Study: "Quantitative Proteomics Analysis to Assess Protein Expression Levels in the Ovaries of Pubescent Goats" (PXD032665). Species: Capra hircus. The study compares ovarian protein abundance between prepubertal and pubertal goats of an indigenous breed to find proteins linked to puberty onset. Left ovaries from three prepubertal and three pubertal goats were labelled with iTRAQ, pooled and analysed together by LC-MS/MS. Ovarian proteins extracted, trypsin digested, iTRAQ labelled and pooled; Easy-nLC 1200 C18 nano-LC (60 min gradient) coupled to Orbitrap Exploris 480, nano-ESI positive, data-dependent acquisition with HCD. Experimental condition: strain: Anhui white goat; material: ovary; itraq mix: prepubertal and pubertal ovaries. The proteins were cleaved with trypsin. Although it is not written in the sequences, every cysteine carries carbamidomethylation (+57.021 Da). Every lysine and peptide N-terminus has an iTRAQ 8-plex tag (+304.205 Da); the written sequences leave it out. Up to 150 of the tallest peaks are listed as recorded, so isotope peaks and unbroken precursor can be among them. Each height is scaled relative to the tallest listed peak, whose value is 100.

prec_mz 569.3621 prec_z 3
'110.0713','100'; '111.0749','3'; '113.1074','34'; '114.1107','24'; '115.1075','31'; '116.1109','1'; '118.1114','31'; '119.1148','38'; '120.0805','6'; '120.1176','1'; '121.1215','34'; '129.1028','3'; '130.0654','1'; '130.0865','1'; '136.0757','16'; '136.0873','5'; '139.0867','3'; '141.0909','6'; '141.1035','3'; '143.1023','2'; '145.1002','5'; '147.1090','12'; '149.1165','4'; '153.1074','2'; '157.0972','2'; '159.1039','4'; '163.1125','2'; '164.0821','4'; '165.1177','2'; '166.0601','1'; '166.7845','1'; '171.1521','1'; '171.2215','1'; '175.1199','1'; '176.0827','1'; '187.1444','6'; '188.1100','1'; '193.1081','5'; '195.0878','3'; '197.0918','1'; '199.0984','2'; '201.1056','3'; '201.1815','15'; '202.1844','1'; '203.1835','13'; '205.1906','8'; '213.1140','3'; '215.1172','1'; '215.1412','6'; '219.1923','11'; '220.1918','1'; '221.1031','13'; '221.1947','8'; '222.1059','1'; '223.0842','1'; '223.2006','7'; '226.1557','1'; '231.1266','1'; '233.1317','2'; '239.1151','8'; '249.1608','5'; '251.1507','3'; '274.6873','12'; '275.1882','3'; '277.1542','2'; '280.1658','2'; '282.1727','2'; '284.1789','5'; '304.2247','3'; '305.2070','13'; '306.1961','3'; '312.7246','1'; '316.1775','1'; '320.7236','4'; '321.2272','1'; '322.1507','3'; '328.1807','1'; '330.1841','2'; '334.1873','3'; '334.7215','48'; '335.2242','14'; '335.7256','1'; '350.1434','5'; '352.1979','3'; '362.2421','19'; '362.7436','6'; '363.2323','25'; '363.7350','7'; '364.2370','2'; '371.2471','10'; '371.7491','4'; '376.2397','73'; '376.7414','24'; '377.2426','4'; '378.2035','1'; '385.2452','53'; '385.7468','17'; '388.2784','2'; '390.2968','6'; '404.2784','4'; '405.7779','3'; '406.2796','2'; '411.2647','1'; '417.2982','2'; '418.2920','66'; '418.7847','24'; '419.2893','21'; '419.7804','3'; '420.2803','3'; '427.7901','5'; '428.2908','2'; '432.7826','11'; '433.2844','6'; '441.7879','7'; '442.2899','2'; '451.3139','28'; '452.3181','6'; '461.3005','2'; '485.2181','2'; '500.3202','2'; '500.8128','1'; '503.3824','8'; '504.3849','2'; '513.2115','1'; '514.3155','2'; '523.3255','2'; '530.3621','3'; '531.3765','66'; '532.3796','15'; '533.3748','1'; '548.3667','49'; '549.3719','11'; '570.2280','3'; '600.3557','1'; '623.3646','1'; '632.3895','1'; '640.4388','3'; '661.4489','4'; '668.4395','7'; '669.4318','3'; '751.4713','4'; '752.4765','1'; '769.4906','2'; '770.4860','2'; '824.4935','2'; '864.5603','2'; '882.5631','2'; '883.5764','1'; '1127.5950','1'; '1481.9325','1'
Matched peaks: 451.3139 -> y(1) +K, 548.3667 -> y(2) +P, 274.6873 -> y(2)^2, 661.4489 -> y(3) +L, 418.2920 -> b(1) +L, 531.3765 -> b(2) +I, 668.4395 -> b(3) +H, 334.7215 -> b(3)^2, 769.4906 -> b(4) +T, 385.2452 -> b(4)^2, 882.5631 -> b(5) +L, 441.7879 -> b(5)^2, 523.3255 -> b(6)^2 +Y, 751.4713 -> b(4)-18, 376.2397 -> b(4)-18^2, 864.5603 -> b(5)-18, 432.7826 -> b(5)-18^2, 514.3155 -> b(6)-18^2, 390.2968 -> a(1), 503.3824 -> a(2), 640.4388 -> a(3), 251.1507 -> internal-IH, 277.1542 -> internal-LY, 334.1873 -> internal-IHT-18, 352.1979 -> internal-IHT, 110.0713 -> immonium H, 136.0757 -> immonium Y, 113.1074 -> reporter ion, 114.1107 -> reporter ion, 115.1075 -> reporter ion, 116.1109 -> reporter ion, 118.1114 -> reporter ion, 119.1148 -> reporter ion, 120.1176 -> reporter ion, 121.1215 -> reporter ion, 111.0749 -> immonium H 13C, 275.1882 -> y(2)^2 13C, 335.2242 -> b(3)^2 13C, 335.7256 -> b(3)^2 13C2, 376.7414 -> b(4)-18^2 13C, 377.2426 -> b(4)-18^2 13C2, 385.7468 -> b(4)^2 13C, 433.2844 -> b(5)-18^2 13C, 442.2899 -> b(5)^2 13C, 452.3181 -> y(1) 13C, 504.3849 -> a(2) 13C, 532.3796 -> b(2) 13C, 549.3719 -> y(2) 13C, 752.4765 -> b(4)-18 13C
Putative peptide: LIHTLYLPK
Probability: 0.99
Formula: C68[13C]14H136N18[15N]2O18
Intensity explained: 68%